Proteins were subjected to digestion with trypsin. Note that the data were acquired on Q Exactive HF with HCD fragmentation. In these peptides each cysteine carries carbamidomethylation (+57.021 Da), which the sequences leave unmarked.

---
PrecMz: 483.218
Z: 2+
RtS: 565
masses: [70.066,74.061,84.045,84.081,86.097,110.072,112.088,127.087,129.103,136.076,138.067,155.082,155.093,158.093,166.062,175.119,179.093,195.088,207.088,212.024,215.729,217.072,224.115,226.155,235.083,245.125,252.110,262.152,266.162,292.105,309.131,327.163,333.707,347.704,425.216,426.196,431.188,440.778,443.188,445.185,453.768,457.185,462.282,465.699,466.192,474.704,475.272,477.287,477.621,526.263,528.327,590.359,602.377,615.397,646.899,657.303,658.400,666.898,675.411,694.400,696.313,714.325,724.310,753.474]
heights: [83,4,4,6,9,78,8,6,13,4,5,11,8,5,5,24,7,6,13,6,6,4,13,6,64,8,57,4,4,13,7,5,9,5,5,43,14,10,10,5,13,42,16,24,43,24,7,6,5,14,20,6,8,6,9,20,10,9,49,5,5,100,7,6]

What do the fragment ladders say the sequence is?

The neutral mass of the precursor (m/z 483.218, 2+) is 964.421 Da.

For the y series, read from the C-terminus and start from water plus a proton (19.018):
y1 175.119: +156.101 = R
y2 262.152: +87.033 = S
y3 425.216: +163.064 = Y
y4 526.263: +101.047 = T
y5 657.303: +131.040 = M
y6 714.325: +57.022 = G
From the last y ion to the whole peptide (MH+): 251.10 = possibly H + N (order not shown)

Here is the b series, read from the N-terminus and starting from a proton (1.007):
b2 252.110: +251.103 = possibly H + N (order not shown)
b3 309.131: +57.021 = G

Putting the steps together: [gap 251.103]GMTYSR. This is not a full sequence.

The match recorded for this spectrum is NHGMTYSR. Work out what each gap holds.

NH accounts for the 251.103 gap (calc. 251.102).
Peptide mass: 964.418 Da (calculated).

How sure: 99%
Annotation: imm T = 74.061, imm H = 110.072, imm R-NH3 = 112.088, imm Y = 136.076, y1-NH3 = 158.093, y1 = 175.119, HG internal = 195.088, a2 = 224.115, b2-NH3 = 235.083, y2-NH3 = 245.125, b2 = 252.110, y2 = 262.152, b3-NH3 = 292.105, b3 = 309.131, y3 = 425.216, y7^2 = 426.196, precursor-NH3^2 = 474.704, y4 = 526.263, y5 = 657.303, y6-H2O = 696.313, y6 = 714.325